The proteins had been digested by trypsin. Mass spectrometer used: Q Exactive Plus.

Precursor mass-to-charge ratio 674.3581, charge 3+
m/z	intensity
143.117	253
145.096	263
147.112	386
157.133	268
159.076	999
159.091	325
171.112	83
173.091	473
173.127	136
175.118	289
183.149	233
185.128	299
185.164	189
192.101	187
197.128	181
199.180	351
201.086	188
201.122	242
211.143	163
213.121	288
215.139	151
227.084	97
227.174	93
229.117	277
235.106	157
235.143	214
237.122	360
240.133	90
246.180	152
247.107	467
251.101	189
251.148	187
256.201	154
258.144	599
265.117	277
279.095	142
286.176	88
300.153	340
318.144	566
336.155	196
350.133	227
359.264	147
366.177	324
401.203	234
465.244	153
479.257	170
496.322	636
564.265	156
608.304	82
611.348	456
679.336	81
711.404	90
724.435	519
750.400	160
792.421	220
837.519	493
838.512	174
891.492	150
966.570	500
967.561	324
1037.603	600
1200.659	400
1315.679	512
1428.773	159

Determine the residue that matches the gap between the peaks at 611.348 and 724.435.
A difference of 113.087 is observed; it matches leucine or isoleucine (L/I), residue mass 113.084.

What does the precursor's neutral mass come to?
The neutral mass is 2020.052 Da, from (m/z − 1.00728) × 3.

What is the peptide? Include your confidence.
TGVYTALDYAEIIDHLVK 0.99

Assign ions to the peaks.
145.096 (int TA-CO), 147.112 (y1), 157.133 (int AL-CO), 159.076 (b2), 173.091 (int TA), 185.128 (int AL), 199.180 (int II-CO), 201.086 (int AE), 201.122 (int LD-CO), 227.174 (int II), 229.117 (int LD), 235.106 (int YA), 237.122 (int YT-CO), 240.133 (b3-H2O), 246.180 (y2), 247.107 (int YT-H2O), 251.101 (int DY-CO), 251.148 (int HL), 258.144 (b3), 265.117 (int YT), 279.095 (int DY), 286.176 (int TAL), 300.153 (int ALD), 318.144 (int YTA-H2O), 336.155 (int YTA), 350.133 (int DYA), 359.264 (y3), 366.177 (int IDH), 401.203 (int TALD), 465.244 (int DHLV), 479.257 (int IIDH), 496.322 (y4), 611.348 (y5), 724.435 (y6), 750.400 (y13 2+), 792.421 (y14-NH3 2+), 837.519 (y7), 1037.603 (y9), 1200.659 (y10), 1315.679 (y11), 1428.773 (y12)

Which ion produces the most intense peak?
m/z: 159.076 | Ion: b2 | Description: the first 2 residues (TG), charge 1+

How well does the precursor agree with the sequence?
By calculation the m/z is 674.3578, which means an error of +0.4 ppm.

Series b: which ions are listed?
b2 and b3.

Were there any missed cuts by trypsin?
None.